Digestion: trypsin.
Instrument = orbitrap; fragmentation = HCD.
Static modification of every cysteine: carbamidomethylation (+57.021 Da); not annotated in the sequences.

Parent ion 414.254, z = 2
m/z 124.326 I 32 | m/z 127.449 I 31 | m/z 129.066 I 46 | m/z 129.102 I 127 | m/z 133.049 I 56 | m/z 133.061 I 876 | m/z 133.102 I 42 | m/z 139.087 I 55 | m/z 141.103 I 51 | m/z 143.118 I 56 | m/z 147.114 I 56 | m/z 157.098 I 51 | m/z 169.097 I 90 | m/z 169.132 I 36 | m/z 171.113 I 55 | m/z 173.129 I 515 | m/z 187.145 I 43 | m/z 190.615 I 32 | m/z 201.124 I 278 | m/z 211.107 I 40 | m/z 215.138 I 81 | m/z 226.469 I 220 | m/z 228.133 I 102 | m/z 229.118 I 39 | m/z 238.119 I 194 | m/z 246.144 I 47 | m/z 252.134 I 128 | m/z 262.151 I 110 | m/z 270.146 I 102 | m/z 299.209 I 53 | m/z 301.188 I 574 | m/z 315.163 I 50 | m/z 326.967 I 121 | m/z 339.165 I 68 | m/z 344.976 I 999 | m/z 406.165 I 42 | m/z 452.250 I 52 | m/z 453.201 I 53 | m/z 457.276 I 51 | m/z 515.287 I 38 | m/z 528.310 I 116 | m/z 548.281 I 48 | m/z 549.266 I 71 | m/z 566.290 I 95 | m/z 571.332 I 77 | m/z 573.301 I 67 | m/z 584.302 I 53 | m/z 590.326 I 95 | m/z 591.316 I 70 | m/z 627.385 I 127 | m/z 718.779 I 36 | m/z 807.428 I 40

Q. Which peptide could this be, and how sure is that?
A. SLVAGVPGK
Conf.: very high, 98%

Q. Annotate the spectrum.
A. 147.114 (y(1)); 301.188 (y(3)); 457.276 (y(5)); 528.310 (y(6)); 627.385 (y(7)); 201.124 (b(2)); 129.102 (y(1)-H2O); 173.129 (a(2)); 228.133 (internal-VAG)

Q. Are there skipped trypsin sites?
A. No missed cleavages.

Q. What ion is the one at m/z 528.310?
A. The m/z 528.310 peak is y(6), meaning the last 6 residues (AGVPGK), charge 1+.